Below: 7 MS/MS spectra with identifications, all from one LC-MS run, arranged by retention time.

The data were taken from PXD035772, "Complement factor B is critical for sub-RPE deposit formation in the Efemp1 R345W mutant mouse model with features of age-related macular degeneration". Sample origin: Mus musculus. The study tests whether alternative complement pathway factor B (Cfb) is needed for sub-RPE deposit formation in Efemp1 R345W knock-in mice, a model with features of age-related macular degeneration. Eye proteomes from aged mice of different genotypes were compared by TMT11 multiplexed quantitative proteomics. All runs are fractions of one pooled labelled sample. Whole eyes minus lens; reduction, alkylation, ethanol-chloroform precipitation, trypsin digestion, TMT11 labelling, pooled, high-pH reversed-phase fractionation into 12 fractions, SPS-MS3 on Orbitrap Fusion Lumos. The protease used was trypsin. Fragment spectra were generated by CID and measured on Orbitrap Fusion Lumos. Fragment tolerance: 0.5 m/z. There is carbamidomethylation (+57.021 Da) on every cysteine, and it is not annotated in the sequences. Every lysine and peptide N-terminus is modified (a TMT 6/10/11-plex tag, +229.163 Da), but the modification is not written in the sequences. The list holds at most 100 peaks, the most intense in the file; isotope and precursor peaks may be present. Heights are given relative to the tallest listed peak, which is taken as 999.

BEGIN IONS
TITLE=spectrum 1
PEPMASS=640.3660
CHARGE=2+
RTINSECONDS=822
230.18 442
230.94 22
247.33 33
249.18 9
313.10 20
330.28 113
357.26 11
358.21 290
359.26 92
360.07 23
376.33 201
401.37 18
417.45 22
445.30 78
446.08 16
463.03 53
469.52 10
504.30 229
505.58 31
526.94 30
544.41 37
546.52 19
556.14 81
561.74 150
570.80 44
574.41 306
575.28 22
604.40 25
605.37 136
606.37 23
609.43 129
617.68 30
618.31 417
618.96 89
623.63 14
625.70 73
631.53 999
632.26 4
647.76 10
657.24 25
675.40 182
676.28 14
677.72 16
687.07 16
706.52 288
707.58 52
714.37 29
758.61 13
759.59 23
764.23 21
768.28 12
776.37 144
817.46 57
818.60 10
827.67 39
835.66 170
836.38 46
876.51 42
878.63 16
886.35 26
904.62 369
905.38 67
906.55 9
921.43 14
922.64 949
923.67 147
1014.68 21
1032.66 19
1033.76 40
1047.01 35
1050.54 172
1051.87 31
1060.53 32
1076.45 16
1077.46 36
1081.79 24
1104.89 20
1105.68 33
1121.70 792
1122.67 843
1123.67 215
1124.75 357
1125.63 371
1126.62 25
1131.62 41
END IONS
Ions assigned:
y1: 376.33
y2: 504.30
y3: 605.37
y4: 706.52
y5: 835.66
y6: 922.64
b1: 358.21
b2: 445.30
b3: 574.41
b4: 675.40
b5: 776.37
b6: 904.62
y5-H2O: 817.46
a1: 330.28
a2: 417.45
a6: 876.51
prec-H2O++: 631.53
b1 isotope: 359.26
b3 isotope: 575.28
y3 isotope: 606.37
b4 isotope: 676.28
y4 isotope: 707.58
y6 isotope: 923.67
Best match: QSETTQK, probability 99%

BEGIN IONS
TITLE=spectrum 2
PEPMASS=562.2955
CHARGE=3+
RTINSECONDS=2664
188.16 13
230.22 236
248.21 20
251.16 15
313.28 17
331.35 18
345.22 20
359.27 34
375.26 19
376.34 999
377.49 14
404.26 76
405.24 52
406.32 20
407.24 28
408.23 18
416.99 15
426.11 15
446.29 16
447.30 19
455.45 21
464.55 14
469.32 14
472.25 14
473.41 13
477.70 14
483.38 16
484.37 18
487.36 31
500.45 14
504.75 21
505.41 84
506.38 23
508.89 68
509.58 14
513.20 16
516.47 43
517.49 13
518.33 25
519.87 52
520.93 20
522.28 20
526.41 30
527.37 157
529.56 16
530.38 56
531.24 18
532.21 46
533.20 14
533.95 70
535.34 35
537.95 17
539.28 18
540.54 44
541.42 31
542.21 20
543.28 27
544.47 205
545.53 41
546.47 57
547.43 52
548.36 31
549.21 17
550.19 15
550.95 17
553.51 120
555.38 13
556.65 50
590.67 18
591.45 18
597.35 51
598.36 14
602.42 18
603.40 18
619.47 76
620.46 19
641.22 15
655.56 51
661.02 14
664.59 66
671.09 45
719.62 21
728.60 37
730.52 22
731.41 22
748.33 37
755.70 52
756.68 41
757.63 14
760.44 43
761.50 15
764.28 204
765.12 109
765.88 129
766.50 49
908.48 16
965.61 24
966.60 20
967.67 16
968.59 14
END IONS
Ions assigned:
y1: 376.34
y2: 505.41
y3: 619.47
y4: 748.33
y8++: 671.09
b6++: 533.95
b8++: 655.56
y1-NH3: 359.27
y2-H2O: 487.36
y6-H2O++: 527.37
y1 isotope: 377.49
y2 isotope: 506.38
y3 isotope: 620.46
Best match: DRLYCENEK, probability 99%

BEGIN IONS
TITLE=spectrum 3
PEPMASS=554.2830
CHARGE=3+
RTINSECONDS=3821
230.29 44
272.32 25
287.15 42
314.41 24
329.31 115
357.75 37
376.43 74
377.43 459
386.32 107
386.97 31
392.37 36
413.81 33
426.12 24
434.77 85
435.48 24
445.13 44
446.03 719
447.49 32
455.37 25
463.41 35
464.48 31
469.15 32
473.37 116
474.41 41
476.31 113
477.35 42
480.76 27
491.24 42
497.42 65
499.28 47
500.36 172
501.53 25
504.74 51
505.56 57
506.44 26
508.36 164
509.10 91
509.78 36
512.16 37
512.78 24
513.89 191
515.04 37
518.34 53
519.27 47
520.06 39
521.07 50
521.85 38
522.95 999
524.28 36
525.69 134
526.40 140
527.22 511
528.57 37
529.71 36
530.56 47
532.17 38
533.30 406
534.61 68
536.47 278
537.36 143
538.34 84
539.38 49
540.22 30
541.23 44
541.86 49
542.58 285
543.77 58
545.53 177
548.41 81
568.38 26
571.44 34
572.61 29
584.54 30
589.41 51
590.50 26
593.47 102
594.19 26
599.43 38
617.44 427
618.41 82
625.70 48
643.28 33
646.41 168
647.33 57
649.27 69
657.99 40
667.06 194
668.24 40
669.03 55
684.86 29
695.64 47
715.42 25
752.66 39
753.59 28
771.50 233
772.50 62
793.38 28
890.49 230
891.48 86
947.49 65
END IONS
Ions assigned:
y2: 272.32
y3: 329.31
y4: 476.31
y5: 589.41
y6: 646.41
y7: 793.38
y8: 890.49
y8++: 446.03
y9: 947.49
y10++: 522.95
b3: 473.37
b5: 617.44
b7: 771.50
b8++: 434.77
b9++: 508.36
b11++: 593.47
b12++: 667.06
b3-H2O: 455.37
b5-H2O: 599.43
b7-H2O++: 377.43
b2 or b7++: 386.32
prec-H2O+++: 548.41
y4 isotope: 477.35
y5 isotope: 590.50
b5 isotope: 618.41
y6 isotope: 647.33
b7 isotope: 772.50
y8 isotope: 891.48
Best match: GVSSGPGPM[Oxidation]GLM[Oxidation]GPR, probability 99%

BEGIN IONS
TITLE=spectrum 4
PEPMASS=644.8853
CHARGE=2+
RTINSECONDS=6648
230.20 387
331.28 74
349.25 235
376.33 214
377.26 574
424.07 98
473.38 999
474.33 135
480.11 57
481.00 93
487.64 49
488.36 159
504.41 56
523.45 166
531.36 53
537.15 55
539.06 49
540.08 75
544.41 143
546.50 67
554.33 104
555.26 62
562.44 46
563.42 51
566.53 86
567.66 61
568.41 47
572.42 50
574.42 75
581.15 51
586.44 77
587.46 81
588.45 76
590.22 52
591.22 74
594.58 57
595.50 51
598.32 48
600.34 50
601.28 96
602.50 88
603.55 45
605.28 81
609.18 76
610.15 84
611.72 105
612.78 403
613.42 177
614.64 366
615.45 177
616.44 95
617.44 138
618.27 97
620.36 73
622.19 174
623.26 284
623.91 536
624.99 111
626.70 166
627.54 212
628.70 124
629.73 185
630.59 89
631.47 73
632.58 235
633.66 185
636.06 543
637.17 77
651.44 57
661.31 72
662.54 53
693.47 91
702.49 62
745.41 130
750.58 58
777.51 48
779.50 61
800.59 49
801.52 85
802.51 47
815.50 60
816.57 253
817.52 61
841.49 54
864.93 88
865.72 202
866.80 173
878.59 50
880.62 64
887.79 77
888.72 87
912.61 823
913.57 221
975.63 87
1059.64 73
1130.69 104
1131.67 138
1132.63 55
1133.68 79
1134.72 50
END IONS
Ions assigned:
y1: 376.33
y2: 473.38
y3: 544.41
y6: 815.50
y7: 912.61
b1: 377.26
b2: 474.33
b3: 531.36
b5: 745.41
b6: 816.57
a1: 349.25
prec-H2O++: 636.06
b6 isotope: 817.52
Best match: FPGDVAPK, probability 95%

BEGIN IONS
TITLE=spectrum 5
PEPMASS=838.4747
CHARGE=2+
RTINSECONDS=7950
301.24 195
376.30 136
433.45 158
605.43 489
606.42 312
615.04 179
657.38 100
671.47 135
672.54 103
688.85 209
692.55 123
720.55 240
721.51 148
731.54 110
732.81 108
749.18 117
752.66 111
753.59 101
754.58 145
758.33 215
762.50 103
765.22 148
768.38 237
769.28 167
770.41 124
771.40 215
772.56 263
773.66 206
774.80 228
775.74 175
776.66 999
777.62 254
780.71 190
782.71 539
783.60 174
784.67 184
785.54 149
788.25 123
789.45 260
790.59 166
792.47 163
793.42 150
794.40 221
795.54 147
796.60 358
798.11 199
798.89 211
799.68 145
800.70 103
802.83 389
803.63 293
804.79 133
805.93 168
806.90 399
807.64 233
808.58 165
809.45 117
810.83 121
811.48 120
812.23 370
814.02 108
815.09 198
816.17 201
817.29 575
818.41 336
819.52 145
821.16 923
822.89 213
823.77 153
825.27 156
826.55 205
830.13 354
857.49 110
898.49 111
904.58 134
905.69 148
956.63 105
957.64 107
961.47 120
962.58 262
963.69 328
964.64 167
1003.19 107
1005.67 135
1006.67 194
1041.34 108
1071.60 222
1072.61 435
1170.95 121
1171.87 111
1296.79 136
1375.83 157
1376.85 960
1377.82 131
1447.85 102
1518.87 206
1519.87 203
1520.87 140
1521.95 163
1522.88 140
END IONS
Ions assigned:
y1: 376.30
y2: 433.45
y4: 605.43
y5: 720.55
y7: 904.58
y8: 1005.67
y11: 1375.83
b1: 301.24
b4: 671.47
b5: 772.56
b7: 956.63
b8: 1071.60
b5-H2O: 754.58
Best match: APCLTALDTAGK, probability 90%

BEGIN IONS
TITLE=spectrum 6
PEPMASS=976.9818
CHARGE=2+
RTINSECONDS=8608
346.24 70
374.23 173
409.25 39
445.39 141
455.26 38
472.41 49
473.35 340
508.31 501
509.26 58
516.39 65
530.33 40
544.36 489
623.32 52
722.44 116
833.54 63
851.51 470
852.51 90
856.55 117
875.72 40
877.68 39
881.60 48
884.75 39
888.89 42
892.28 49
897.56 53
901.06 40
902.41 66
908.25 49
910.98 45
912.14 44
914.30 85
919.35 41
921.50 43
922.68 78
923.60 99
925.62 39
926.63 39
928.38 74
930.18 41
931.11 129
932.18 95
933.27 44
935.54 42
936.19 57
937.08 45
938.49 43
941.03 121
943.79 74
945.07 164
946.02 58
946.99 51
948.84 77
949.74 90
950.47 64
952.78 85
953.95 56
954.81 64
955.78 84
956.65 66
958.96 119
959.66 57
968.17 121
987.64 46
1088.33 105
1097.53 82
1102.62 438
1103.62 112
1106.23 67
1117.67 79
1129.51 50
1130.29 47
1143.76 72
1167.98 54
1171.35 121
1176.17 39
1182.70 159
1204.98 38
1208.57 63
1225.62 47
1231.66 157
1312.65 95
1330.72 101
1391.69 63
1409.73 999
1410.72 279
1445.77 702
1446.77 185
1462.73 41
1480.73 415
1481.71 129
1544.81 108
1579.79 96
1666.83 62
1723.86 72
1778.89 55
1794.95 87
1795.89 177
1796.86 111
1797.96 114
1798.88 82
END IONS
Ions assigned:
y3: 409.25
y4: 508.31
y6: 722.44
y7: 851.51
y9: 1097.53
y10: 1225.62
y11: 1312.65
y12: 1409.73
y13: 1480.73
y14: 1579.79
y15: 1666.83
b2: 374.23
b3: 473.35
b4: 544.36
b7: 856.55
b8: 987.64
b9: 1102.62
b10: 1231.66
b11: 1330.72
b12: 1445.77
b13: 1544.81
b15: 1778.89
y7-H2O: 833.54
y10-NH3: 1208.57
y12-H2O: 1391.69
y13-H2O: 1462.73
b3-H2O: 455.26
a2: 346.24
a3: 445.39
a4: 516.39
a8: 959.66
prec-H2O++: 968.17
y4 isotope: 509.26
y7 isotope: 852.51
b9 isotope: 1103.62
y12 isotope: 1410.72
b12 isotope: 1446.77
y13 isotope: 1481.71
Best match: GSVAPSQMDEVDVFSR, probability 99%

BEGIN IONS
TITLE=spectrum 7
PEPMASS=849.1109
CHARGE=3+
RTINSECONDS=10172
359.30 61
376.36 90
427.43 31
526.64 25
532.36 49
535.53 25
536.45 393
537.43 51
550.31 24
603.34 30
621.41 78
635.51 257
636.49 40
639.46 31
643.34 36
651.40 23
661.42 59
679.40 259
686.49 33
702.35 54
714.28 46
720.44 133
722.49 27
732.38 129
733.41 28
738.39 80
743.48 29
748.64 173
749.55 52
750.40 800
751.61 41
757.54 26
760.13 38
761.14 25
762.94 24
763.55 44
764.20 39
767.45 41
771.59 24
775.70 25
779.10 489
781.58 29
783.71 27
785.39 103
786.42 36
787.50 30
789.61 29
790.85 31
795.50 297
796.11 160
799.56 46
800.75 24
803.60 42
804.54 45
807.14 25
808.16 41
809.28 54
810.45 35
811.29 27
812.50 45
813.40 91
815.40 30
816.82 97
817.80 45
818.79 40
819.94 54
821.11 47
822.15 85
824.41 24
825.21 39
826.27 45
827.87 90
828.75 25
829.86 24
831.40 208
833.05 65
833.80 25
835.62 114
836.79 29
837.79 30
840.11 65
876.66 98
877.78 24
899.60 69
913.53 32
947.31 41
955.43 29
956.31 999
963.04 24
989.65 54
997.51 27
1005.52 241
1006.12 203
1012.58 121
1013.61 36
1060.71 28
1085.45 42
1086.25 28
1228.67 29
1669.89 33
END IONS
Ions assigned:
y1: 376.36
y2: 536.45
y3: 635.51
y4: 748.64
y5: 876.66
y6: 989.65
y7: 1060.71
y12++: 816.82
b1: 359.30
b7: 913.53
b8: 1012.58
b10: 1228.67
b11++: 679.40
b12++: 743.48
b13++: 779.10
b14: 1669.89
b14++: 835.62
b15++: 899.60
b16++: 956.31
b17++: 1005.52
y2 isotope: 537.43
y3 isotope: 636.49
y4 isotope: 749.55
y5 isotope: 877.78
b8 isotope: 1013.61
Best match: EPSSGPEVSEEQALQLVCK, probability 90%